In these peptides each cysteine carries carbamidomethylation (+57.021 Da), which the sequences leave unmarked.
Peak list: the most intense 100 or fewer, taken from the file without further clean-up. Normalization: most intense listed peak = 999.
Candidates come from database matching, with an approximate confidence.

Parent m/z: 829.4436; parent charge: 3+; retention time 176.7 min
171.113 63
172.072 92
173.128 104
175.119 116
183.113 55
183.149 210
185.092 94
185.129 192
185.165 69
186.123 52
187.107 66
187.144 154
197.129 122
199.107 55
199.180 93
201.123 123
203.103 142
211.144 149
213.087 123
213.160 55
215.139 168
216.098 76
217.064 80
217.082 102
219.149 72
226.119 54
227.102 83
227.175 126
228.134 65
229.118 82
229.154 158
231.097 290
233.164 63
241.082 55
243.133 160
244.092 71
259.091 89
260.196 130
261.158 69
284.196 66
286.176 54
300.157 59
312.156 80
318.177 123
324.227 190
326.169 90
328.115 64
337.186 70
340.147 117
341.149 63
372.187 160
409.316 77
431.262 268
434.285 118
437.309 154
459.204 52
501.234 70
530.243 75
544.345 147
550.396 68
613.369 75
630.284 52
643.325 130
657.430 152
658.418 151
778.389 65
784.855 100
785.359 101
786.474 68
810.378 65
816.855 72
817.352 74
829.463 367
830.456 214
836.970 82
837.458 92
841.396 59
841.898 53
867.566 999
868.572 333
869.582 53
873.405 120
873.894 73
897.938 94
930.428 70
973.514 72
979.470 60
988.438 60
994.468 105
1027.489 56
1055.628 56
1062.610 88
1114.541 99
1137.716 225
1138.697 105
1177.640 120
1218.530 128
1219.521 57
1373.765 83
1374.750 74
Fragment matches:
203.103,a(2)
213.087,b(2)-H2O
231.097,b(2)
261.158,y(2)
284.196,int ILG
300.157,int LDA
318.177,y(3)
324.227,int PIL
326.169,b(3)-H2O
431.262,y(4)
434.285,y(8)++
437.309,int PILI
459.204,b(4)
530.243,b(5)
544.345,y(5)
550.396,int PILIL
643.325,b(6)
657.430,y(6)
867.566,y(8)
868.572,y(8) iso1
869.582,y(8) iso2
873.405,b(8)-H2O
988.438,b(9)-H2O
1137.716,y(11)
1218.530,b(11)-H2O
Peptide candidates:
1. TELDALM[Oxidation]TDETIGNVPILILGNK | 0.99
Mods: oxidation on M7; Elemental formula: C108H184N26O38S; Calculated monoisotopic mass: 2485.2986 Da; Precursor error: +4.2 ppm; Backbone bonds with an ion: 11 of 22; Order not shown by the fragments: T1-E2, L3-D4, M7-I12, G13-V15, P16-I17, N22-K23

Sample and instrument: organism=Danio rerio. Sample conditions: material: whole brain homogenate. Cleaved with trypsin. Measurements were performed with Q Exactive as the instrument.